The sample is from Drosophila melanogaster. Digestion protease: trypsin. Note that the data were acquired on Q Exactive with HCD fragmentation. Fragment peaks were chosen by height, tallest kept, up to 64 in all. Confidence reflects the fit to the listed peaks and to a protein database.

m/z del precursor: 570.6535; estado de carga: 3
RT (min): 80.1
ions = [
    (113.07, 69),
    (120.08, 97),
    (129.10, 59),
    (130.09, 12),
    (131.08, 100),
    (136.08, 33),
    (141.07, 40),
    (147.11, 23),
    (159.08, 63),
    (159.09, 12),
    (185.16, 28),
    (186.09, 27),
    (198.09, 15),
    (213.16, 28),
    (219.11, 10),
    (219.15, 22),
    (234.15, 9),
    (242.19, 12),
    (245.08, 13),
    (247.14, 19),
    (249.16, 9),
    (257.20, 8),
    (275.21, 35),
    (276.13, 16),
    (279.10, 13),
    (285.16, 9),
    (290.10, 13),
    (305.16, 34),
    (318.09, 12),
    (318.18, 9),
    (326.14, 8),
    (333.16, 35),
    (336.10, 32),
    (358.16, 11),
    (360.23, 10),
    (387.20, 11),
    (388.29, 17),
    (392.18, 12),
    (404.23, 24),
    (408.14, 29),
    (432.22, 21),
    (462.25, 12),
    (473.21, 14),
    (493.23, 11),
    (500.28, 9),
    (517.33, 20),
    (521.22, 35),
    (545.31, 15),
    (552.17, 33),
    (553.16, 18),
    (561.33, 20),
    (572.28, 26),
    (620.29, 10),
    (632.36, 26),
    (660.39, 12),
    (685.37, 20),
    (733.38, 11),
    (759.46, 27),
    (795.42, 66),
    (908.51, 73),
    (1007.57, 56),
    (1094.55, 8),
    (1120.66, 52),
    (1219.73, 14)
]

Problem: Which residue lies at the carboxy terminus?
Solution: K (lysine).

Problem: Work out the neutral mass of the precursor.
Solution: Taking the proton mass 1.00728 off the m/z and then multiplying by 3 gives 1708.939 Da.

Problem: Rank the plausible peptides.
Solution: {"GTGGAFVLVLYDEIKK": "99%"}

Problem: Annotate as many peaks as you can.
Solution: 120.08: Imm-F, 129.10: y1-H2O, 130.09: y1-NH3, 131.08: a2, 136.08: Imm-Y, 141.07: b2-H2O, 147.11: y1, 159.08: b2, 185.16: int VL-CO, 186.09: int GGA, 198.09: b3-H2O, 213.16: int VL, 219.11: int AF, 219.15: int FV-CO, 242.19: int IK, 245.08: int DE, 247.14: int FV, 257.20: y2-H2O, 275.21: y2, 276.13: int GAF, 279.10: int YD, 318.18: int AFV, 326.14: b5-H2O, 333.16: int GGAF, 358.16: int DEI, 360.23: int FVL, 388.29: y3, 392.18: int LYD, 408.14: int YDE, 473.21: b6-H2O, 517.33: y4, 521.22: int LYDE, 572.28: b7-H2O, 632.36: y5, 685.37: b8-H2O, 795.42: y6, 908.51: y7, 1007.57: y8, 1120.66: y9, 1219.73: y10

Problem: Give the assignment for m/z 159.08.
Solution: The ion at m/z 159.08 is b2, corresponding to the first 2 residues (GT), charge 1+.

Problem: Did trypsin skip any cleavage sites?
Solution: 1, on the C-terminal side of K15.